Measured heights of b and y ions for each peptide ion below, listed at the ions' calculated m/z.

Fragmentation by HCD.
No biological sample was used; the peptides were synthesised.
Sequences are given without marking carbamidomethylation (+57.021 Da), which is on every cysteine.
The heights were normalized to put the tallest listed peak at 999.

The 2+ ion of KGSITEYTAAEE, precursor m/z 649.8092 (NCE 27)
pic 148.060 intensité 662 [y1], pic 277.103 intensité 275 [y2], pic 348.140 intensité 143 [y3], pic 386.240 intensité 61 [b4],
pic 419.177 intensité 61 [y4], pic 440.724 intensité 82 [b8^2+], pic 476.243 intensité 112 [b9^2+], pic 487.287 intensité 61 [b5],
pic 511.761 intensité 163 [b10^2+], pic 520.225 intensité 41 [y5], pic 576.283 intensité 51 [b11^2+], pic 616.330 intensité 102 [b6],
pic 683.288 intensité 31 [y6], pic 779.393 intensité 163 [b7], pic 880.441 intensité 285 [b8], pic 951.478 intensité 754 [b9],
pic 1022.515 intensité 999 [b10], pic 1151.558 intensité 377 [b11]

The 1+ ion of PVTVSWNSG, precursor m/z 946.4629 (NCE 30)
pic 197.128 intensité 400 [b2], pic 277.114 intensité 220 [y3], pic 298.176 intensité 999 [b3], pic 397.245 intensité 340 [b4],
pic 484.277 intensité 460 [b5], pic 670.356 intensité 100 [b6], pic 784.399 intensité 110 [b7]

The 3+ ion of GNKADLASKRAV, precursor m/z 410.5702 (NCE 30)
pic 172.072 intensité 150 [b2], pic 280.679 intensité 240 [y5^2+], pic 316.198 intensité 150 [y6^2+], pic 345.224 intensité 100 [y3],
pic 371.204 intensité 130 [b4], pic 372.740 intensité 589 [y7^2+], pic 430.253 intensité 250 [y8^2+], pic 465.772 intensité 579 [y9^2+],
pic 473.319 intensité 250 [y4], pic 486.231 intensité 350 [b5], pic 529.819 intensité 559 [y10^2+], pic 560.352 intensité 999 [y5],
pic 599.315 intensité 220 [b6], pic 631.389 intensité 539 [y6], pic 670.352 intensité 100 [b7], pic 859.500 intensité 150 [y8],
pic 930.537 intensité 140 [y9]